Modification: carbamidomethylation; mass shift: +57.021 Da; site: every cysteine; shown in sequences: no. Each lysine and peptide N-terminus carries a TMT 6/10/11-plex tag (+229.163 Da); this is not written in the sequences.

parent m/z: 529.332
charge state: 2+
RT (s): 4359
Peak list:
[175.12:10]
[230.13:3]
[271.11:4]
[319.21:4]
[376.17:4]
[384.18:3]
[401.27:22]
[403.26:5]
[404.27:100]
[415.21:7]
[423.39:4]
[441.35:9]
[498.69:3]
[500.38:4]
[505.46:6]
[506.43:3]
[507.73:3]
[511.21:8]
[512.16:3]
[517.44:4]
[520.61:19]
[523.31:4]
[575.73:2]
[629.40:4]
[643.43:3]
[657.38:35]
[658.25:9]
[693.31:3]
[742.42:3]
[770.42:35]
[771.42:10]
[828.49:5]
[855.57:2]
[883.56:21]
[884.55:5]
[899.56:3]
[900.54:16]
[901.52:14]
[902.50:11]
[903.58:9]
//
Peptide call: GQLELLR [almost certain, 98%]
Molecular formula: C44[13C]4H85N12[15N]O13; Theoretical neutral mass: 1056.6494 Da; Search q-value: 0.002; Protein's organism: Homo sapiens; Order taken from the database: L3-E4
Identified fragments:
mz,ion
770.42,b5
657.38,b4
401.27,y3
883.56,b6
520.61,precursor-H2O²⁺
771.42,y6
175.12,y1
658.25,b4+i
511.21,b3-NH3
415.21,b2
884.55,b6+i
500.38,a3
629.40,a4
271.11,y2-NH3
742.42,a5
643.43,y5
384.18,y3-NH3
512.16,b3-NH3+i
855.57,a6

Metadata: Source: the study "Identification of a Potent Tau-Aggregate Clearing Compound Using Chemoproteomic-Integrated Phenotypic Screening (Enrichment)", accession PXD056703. Material from Homo sapiens was analysed. The sample: strain: SH-SY5Y; material: cell lysate; extract: streptavidin enrichment of probe-labelled proteins. The sample was digested using trypsin. Run on Orbitrap Fusion Lumos, fragmented with CID. Expect fragment mass errors of up to 0.5 m/z.